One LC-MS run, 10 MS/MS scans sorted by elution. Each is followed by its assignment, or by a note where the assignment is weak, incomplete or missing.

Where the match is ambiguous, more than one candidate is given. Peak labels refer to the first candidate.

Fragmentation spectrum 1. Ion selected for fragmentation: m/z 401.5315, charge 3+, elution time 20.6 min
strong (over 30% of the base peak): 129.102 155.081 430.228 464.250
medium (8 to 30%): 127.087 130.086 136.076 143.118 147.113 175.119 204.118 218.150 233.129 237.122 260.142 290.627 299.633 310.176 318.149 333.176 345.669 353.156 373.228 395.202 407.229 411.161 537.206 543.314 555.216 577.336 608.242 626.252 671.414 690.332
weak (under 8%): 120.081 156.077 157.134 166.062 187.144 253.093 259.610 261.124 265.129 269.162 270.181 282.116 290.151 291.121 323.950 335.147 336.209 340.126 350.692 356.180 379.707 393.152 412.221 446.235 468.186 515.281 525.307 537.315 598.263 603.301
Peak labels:
ion	m/z
y1 +K	147.113
y2 +Y	310.176
y3 +P	407.229
y3^2	204.118
y4 +G	464.250
y5 +L	577.336
b3 +SQH	353.156
b4 +N(deam)	468.186
b5 +S	555.216
b6 +A	626.252
y1-H2O	129.102
y1-NH3	130.086
b3-H2O	335.147
b5-H2O	537.206
b6-H2O	608.242
int. HN(deam)S	340.126
int. HN(deam)SA	411.161
imm Y	136.076
Matches:
- SQHN(deam)SALGPYK: 95%
Monoisotopic mass: 1201.5728 Da
Observed mass: 1201.573 Da

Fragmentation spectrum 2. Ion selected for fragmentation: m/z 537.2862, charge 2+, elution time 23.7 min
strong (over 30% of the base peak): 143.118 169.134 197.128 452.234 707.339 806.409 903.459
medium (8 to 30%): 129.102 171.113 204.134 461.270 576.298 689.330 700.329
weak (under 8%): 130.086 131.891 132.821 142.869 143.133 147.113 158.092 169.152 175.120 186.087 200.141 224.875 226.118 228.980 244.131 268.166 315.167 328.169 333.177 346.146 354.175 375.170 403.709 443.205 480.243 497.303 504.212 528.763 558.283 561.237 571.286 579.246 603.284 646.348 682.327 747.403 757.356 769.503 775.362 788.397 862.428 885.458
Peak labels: -
Matches: not identified
Observed mass: 1072.558 Da

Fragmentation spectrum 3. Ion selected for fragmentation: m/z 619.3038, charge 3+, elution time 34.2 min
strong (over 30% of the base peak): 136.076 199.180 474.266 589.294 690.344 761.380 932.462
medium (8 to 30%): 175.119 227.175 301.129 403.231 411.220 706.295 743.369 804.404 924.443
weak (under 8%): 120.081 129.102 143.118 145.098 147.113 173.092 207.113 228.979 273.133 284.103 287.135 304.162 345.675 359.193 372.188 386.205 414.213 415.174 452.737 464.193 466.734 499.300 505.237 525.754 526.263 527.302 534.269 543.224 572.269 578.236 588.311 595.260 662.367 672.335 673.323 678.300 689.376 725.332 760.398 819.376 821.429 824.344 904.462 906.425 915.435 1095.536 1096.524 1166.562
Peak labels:
ion	m/z
y1 +R	175.119
y2 +E	304.162
y3 +V	403.231
y4 +A	474.266
y5 +N(deam)	589.294
y6 +T	690.344
y6^2	345.675
y7 +A	761.380
y8 +Y	924.443
b2 +LI	227.175
b4 +YH	527.302
b6 +YN	804.404
b7 +Q	932.462
b7^2	466.734
b8 +Y	1095.536
b9 +A	1166.562
y2-NH3	287.135
y3-NH3	386.205
y5-NH3	572.269
y6-H2O	672.335
y7-H2O	743.369
y7-H2O^2	372.188
y8-H2O	906.425
b7-NH3	915.435
a2	199.180
a4	499.300
a7	904.462
int. AT-CO	145.098
int. AT	173.092
int. YH-CO	273.133
int. YH	301.129
int. IYH	414.213
int. HYN	415.174
int. YHY	464.193
int. YHYN	578.236
imm Y	136.076
Matches:
- LIYHYNQYATN(deam)AVER: 99%
Monoisotopic mass: 1854.8901 Da
Observed mass: 1854.890 Da

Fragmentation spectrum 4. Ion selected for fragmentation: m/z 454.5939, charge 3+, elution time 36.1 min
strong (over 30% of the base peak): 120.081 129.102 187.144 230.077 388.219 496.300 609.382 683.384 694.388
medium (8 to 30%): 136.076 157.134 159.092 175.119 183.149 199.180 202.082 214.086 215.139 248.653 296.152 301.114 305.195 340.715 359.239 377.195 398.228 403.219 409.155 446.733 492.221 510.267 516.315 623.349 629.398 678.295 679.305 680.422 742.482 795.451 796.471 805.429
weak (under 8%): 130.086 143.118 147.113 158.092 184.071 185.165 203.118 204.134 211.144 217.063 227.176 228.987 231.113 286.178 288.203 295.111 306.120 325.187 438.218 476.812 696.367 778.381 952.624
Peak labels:
ion	m/z
y1 +K	147.113
y2 +G	204.134
y4 +PS	388.219
y5 +K	516.315
y6 +L	629.398
y7 +L	742.482
y9 +PI	952.624
y9^2	476.812
b2 +FM(ox)	295.111
b3 +N	409.155
y1-H2O	129.102
y1-NH3	130.086
b2-CH4SO	231.113
int. NPI	325.187
imm F	120.081
Matches:
- FM(ox)NPILLKPSGK at M+1: 99%
Monoisotopic mass: 1359.7584 Da
Observed mass: 1360.760 Da (M+1 peak)

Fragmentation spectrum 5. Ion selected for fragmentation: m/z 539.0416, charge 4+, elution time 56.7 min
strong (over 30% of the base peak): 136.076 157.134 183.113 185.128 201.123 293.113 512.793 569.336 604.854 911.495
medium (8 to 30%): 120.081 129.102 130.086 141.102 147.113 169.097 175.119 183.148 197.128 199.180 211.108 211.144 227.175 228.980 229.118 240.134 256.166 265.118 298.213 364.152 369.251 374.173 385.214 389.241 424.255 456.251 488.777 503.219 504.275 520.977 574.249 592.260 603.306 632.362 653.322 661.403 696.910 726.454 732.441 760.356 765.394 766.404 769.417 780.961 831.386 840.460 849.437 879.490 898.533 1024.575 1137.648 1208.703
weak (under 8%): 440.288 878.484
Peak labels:
ion	m/z
y1 +K	147.113
y3 +LE	389.241
y5 +KD	632.362
y6 +H	769.417
y6^2	385.214
y7 +A	840.460
y8 +A	911.495
y8^2	456.251
y9 +I	1024.575
y9^2	512.793
y10^2 +L	569.336
y11 +A	1208.703
y11^2	604.854
y12^2 +L	661.403
y13^2 +A	696.910
y14^2 +A	732.441
y15^2 +P	780.961
y15^3	520.977
b2 +EV	229.118
b5 +YEA	592.260
b7 +PA	760.356
b8 +A	831.386
y1-H2O	129.102
y1-NH3	130.086
b2-H2O	211.108
b3-H2O	374.173
b4-H2O	503.219
b5-H2O	574.249
a2	201.123
int. AP-CO	141.102
int. AL-CO	157.134
int. AP	169.097
int. AL	185.128
int. LI-CO	199.180
int. LI	227.175
int. APA	240.134
int. AAL	256.166
int. YE-CO	265.118
int. YE	293.113
int. LAL	298.213
int. YEA	364.152
int. ALAL	369.251
int. PAALA	424.255
imm Y	136.076
Matches:
- EVYEAPAALALIAAHKDLEK at M+1: 90%
Monoisotopic mass: 2151.1576 Da
Observed mass: 2152.137 Da (M+1 peak)

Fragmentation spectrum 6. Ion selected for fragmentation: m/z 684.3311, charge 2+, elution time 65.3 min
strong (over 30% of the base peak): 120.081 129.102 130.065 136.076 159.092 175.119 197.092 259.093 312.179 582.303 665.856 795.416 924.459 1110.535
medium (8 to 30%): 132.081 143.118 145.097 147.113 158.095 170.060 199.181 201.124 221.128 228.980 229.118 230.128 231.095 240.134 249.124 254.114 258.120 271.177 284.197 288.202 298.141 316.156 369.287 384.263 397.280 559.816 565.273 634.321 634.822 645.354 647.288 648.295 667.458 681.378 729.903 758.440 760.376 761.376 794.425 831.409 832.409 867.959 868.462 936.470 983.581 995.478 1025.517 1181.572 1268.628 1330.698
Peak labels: -
Matches: no reliable match
Observed mass: 1366.648 Da

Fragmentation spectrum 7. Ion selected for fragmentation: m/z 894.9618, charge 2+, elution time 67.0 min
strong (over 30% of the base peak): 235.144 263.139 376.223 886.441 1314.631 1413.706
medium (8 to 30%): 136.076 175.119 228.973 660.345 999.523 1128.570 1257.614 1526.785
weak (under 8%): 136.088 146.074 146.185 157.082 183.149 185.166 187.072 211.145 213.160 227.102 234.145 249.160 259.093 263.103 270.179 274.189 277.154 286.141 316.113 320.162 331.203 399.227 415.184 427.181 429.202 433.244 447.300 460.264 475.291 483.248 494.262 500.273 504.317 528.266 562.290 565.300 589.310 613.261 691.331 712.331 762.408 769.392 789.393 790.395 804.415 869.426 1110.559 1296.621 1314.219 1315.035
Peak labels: -
Matches: not identified
Observed mass: 1787.909 Da

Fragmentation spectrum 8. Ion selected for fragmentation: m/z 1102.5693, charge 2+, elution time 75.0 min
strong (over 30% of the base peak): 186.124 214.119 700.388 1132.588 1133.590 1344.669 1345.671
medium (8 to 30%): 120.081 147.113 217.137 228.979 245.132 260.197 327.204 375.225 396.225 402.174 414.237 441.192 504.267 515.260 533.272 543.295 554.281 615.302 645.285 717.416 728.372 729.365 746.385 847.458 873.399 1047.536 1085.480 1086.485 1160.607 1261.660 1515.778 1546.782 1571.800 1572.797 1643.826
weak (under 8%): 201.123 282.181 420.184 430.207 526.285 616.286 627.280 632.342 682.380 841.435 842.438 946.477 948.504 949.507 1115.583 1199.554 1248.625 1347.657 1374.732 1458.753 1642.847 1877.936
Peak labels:
ion	m/z
y1 +K	147.113
y2 +I	260.197
y3 +D	375.225
y4 +E	504.267
y6 +PV	700.388
y7 +F	847.458
y8 +T	948.504
y10 +PS	1132.588
y12 +PD	1344.669
y15 +GGL	1571.800
y16 +A	1642.847
b2 +NV	214.119
b3 +I	327.204
b4 +S	414.237
b6 +FA	632.342
b8 +GG	746.385
y6-H2O	682.380
b4-H2O	396.225
b5-H2O	543.295
b8-H2O	728.372
b8-NH3	729.365
b9-NH3	842.438
a2	186.124
int. IS	201.123
int. PVEDI	554.281
int. PDPSTF	645.285
imm F	120.081
y8 13C	949.507
y10 13C	1133.590
y12 13C	1345.671
y15 13C	1572.797
Matches:
- NVISFAGGLPDPSTFPVEDIK at M+1: 99%
Monoisotopic mass: 2202.1208 Da
Observed mass: 2203.124 Da (M+1 peak)

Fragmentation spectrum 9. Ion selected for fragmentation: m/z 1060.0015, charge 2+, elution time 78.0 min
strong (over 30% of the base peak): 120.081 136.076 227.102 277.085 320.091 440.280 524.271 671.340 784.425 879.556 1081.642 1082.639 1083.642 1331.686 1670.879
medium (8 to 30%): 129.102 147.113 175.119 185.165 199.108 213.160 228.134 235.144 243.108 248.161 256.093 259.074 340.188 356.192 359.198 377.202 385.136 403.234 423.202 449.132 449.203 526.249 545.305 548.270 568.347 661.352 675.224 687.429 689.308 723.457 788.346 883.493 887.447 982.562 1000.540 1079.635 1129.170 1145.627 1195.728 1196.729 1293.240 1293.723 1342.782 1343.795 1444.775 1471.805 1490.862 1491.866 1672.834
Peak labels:
ion	m/z
y1 +K	147.113
y3 +E(me)S	377.202
y4 +F	524.271
y5 +F	671.340
y6 +I	784.425
y7 +V	883.493
y8 +V	982.562
y9 +Y	1145.627
y11 +GE	1331.686
y12 +I	1444.775
y14 +PE	1670.879
b3 +GDM(ox)	320.091
b4 +E	449.132
b6 +PE	675.224
y1-H2O	129.102
b3-CH4SO	256.093
b4-CH4SO	385.136
int. PEI	340.188
int. GEYV	449.203
int. PEIGE	526.249
imm F	120.081
imm Y	136.076
Matches:
- GDM(ox)EPEIGEYVVIFFE(me)SK: 45%
- GDM(ox)EPEIGEYVVIFFESK(me): 10%
- other: 45%
Observed mass: 2117.988 Da

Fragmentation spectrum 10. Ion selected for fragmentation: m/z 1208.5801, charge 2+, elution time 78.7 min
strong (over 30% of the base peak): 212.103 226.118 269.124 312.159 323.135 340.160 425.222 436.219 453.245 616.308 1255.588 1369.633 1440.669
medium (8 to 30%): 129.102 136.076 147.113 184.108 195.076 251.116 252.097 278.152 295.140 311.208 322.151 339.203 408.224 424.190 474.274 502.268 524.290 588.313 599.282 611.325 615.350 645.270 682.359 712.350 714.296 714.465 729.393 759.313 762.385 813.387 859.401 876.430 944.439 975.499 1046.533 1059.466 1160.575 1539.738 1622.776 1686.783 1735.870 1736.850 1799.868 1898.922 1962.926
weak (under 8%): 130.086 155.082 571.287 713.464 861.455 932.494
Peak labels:
ion	m/z
y1 +K	147.113
y2 +M	278.152
y3 +F	425.222
y4 +V	524.290
y5 +S	611.325
y6 +A	682.359
y8 +MM	944.439
y9 +D	1059.466
y11 +PV	1255.588
y12 +N	1369.633
y13 +A	1440.669
y14 +V	1539.738
y15 +M(ox)	1686.783
y16 +L	1799.868
y17 +Y	1962.926
b2 +NP	212.103
b3 +G	269.124
b4 +A	340.160
b5 +I	453.245
b6 +Y	616.308
b7 +L	729.393
b8 +M(ox)	876.430
b9 +V	975.499
b10 +A	1046.533
b11 +N	1160.575
y1-H2O	129.102
y1-NH3	130.086
y15-CH4SO	1622.776
y17-CH4SO	1898.922
b2-NH3	195.076
b3-H2O	251.116
b3-NH3	252.097
b4-H2O	322.151
b4-NH3	323.135
b5-NH3	436.219
b6-NH3	599.282
b8-NH3	859.401
a2	184.108
a6	588.313
int. PG	155.082
int. PGA	226.118
int. PGAI	339.203
int. YLM(ox)	424.190
int. PGAIY	502.268
int. PGAIYL	615.350
int. PVDMMA	645.270
imm Y	136.076
Matches:
- NPGAIYLM(ox)VANPVDMMASVFMK at M+1: 99%
Monoisotopic mass: 2414.1507 Da
Observed mass: 2415.146 Da (M+1 peak)

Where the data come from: The sample: organism: Metallosphaera javensis; material: whole cells; treatment: none (host monoculture). The peptides come from proteins digested with trypsin. The mass spectrometer used was Orbitrap Exploris 480, with HCD as the fragmentation method.